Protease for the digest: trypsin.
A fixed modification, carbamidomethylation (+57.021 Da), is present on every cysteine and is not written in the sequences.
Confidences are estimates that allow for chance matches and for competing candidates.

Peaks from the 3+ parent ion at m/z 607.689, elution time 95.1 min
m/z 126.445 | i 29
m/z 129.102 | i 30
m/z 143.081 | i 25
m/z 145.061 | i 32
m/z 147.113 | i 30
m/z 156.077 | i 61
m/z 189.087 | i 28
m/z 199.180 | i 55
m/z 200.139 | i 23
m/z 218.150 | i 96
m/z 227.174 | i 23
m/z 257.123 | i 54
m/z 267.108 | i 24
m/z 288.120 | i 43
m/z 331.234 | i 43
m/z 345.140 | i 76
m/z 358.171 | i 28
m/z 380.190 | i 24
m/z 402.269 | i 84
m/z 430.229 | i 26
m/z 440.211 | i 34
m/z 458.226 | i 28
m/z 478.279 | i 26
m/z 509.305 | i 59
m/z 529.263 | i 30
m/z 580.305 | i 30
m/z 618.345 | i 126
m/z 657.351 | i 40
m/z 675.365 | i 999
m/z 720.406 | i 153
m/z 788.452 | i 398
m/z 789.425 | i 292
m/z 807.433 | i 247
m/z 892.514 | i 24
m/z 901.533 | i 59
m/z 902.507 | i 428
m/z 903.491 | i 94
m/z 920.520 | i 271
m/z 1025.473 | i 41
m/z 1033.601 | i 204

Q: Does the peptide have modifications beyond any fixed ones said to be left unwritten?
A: None to report.

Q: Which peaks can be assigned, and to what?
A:
147.113 → y(1)
218.150 → y(2)
331.234 → y(3)
402.269 → y(4)
618.345 → y(6)
675.365 → y(7)
788.452 → y(8)
901.533 → y(9)
478.279 → b(4)
720.406 → b(6)
807.433 → b(7)
920.520 → b(8)
1033.601 → b(9)
129.102 → y(1)-H2O
657.351 → y(7)-H2O
789.425 → b(7)-H2O
902.507 → b(8)-H2O
903.491 → b(8)-NH3
200.139 → a(2)
145.061 → internal GS
199.180 → internal LI-CO
227.174 → internal LI
267.108 → internal HE
288.120 → internal SEA
345.140 → internal GSEA
380.190 → internal IHE

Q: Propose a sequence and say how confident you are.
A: {"NLIHEISLLLGSEALAK": "confident"}

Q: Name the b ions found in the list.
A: b4, b6, b7, b8 and b9.

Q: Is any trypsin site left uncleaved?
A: Missed cleavages: none.

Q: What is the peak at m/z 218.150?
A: At m/z 218.150 the ion is y(2), which denotes the last 2 residues (AK), charge 1+.

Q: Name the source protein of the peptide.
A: uracil phosphoribosyltransferase (SMACR_00078, A0A8S8ZHV5), residues 35 to 51.